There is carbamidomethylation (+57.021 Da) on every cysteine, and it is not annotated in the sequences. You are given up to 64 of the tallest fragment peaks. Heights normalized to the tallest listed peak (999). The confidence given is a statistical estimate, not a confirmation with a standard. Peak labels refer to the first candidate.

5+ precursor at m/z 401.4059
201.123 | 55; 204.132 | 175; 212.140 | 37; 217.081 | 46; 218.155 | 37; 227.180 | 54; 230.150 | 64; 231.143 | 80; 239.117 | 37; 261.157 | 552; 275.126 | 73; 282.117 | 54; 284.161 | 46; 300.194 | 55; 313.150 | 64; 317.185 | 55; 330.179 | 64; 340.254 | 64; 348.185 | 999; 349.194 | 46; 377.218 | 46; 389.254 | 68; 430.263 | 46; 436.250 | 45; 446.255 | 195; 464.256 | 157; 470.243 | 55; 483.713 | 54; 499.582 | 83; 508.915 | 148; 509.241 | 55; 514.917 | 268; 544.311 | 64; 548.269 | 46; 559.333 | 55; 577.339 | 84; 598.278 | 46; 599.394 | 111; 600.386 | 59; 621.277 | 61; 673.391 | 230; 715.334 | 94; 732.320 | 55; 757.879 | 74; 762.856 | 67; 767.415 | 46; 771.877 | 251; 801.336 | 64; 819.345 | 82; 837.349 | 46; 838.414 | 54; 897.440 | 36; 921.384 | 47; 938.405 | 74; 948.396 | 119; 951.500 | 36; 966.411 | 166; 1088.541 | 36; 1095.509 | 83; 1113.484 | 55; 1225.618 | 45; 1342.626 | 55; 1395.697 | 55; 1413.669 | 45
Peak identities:
204.132  y2 +GK
261.157  y3 +G
348.185  y4 +S
231.143  y5++ +I
201.123  b2 +LS
430.263  b4 +TK
577.339  b5 +F
951.500  b8 +PNY
1088.541  b9 +H
1225.618  b10 +H
1413.669  b12 +TS
771.877  b13++ +E
514.917  b13+++
330.179  y4-H2O
897.440  y9-H2O
284.161  b3-H2O
559.333  b5-H2O
1395.697  b12-H2O
762.856  b13-H2O++
212.140  internal TK-H2O
217.081  internal SE
230.150  internal TK
275.126  internal HH
317.185  internal STK
377.218  internal TKF
Possible identities:
1. LSTKFPNYHHTSEISGGK, 0.99
Formula: C89H135N25O28; Calculated mass: 2001.9908 Da; Intensity explained: 53%; Observed mass: 2001.993 Da; Order taken from the database: L1-S2, T3-K4, P6-Y8, T11-S12, G17-K18

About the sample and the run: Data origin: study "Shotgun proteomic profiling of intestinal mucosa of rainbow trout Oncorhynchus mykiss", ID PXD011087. In terms of species, the sample is from Oncorhynchus mykiss. Sample details: material: posterior intestinal mucosa; treatment: Yersinia ruckeri biotype 1 (CSF007-82) bath exposure; time: 3 days post exposure; extract: FASP tryptic digest. Proteins were cut into peptides with trypsin. Instrument of acquisition: TripleTOF 5600.